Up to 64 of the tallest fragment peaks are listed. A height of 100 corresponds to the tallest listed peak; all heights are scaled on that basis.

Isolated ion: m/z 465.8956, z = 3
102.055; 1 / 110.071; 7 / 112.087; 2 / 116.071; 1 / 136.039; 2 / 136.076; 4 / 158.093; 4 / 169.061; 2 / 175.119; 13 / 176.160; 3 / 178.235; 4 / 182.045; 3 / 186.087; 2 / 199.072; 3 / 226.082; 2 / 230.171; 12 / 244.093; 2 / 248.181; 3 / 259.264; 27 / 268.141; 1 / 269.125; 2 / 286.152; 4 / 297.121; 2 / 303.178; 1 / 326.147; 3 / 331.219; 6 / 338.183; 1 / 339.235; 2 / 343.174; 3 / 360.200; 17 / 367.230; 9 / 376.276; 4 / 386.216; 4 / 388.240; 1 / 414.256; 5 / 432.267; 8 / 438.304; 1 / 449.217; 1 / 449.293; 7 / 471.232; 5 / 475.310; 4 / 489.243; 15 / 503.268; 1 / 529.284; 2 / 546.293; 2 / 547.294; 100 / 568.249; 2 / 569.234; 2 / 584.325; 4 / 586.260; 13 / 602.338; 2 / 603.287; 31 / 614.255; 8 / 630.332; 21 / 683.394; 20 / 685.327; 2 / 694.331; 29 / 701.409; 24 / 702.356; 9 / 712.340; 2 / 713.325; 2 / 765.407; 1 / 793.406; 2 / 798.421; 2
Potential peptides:
#1 [TMT6plex]-TTDM[Oxidation]VNEGQR - 99%
PTMs: a TMT 6/10/11-plex tag on the N-terminus and oxidation on M4; Elemental formula: C52[13C]4H95N16[15N]O22S; Intensity explained: 65%; Backbone bonds with an ion: 9 of 9; Protein: 33 kDa chaperonin (hslO, P37565); Organism: Bacillus subtilis
Fragment annotation:
* 102.055 = immonium E
* 112.087 = immonium R-NH3
* 158.093 = y1-NH3
* 175.119 = y1
* 186.087 = internal-GQ
* 226.082 = internal-NE-H2O
* 230.171 = whole tag
* 244.093 = internal-NE
* 286.152 = y2-NH3
* 303.178 = y2
* 331.219 = b1
* 343.174 = y3-NH3
* 360.200 = y3
* 414.256 = b2-H2O
* 432.267 = b2
* 471.232 = y4-H2O
* 489.243 = y4
* 529.284 = b3-H2O
* 547.294 = b3
* 586.260 = y5-NH3
* 603.287 = y5
* 630.332 = b4-CH4SO
* 685.327 = y6-NH3
* 694.331 = b4
* 702.356 = y6
* 765.407 = a5
* 793.406 = b5

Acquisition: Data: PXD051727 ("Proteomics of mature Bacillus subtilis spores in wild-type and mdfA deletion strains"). Sample: Bacillus subtilis PY79. Sample conditions: strain: PY79; material: mature spores; extract: high pH reversed-phase peptide fraction; fraction: 1. The peptides come from proteins digested with trypsin. Acquisition instrument: Orbitrap Fusion.